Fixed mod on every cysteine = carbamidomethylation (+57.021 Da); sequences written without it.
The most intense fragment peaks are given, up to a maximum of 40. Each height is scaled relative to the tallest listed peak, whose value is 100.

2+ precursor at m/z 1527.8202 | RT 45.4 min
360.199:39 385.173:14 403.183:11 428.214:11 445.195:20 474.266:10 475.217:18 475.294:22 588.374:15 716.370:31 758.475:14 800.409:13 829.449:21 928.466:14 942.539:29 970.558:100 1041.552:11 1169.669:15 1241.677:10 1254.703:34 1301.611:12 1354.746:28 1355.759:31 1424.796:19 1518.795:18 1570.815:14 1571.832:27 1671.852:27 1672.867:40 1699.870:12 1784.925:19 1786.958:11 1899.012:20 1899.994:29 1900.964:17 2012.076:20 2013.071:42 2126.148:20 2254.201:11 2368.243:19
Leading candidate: LIAENLVEDGSTLQM[+15.9949]GIGNIPDAVLSQLK (90%)
Calculated mass: 3053.5955 Da
Cleavages seen: 7 of 28
Protein match: Uncharacterized protein (M513_01126, A0A085MKZ7)
Protein positions: 232-260
Precursor neutral mass: 3053.626 Da
Peak annotations: IAEN internal at 428.214; y4 at 475.294; y5 at 588.374; y7 at 758.475; y9 at 970.558; y12 at 1254.703; y14 at 1424.796; prec-H2O²⁺ at 1518.795; y15 at 1571.832

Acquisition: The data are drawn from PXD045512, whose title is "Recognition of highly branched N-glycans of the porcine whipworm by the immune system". Species sampled: Trichuris suis. The study characterises N-glycans of the porcine whipworm Trichuris suis and tests their recognition by lectins, C-reactive protein and infected pig sera using a natural glycan microarray. The deposited LC-MS/MS run is a proteomic identification of a selected SDS-PAGE gel band from worm material. Proteins were proteolysed with trypsin. Which instrument? Q Exactive.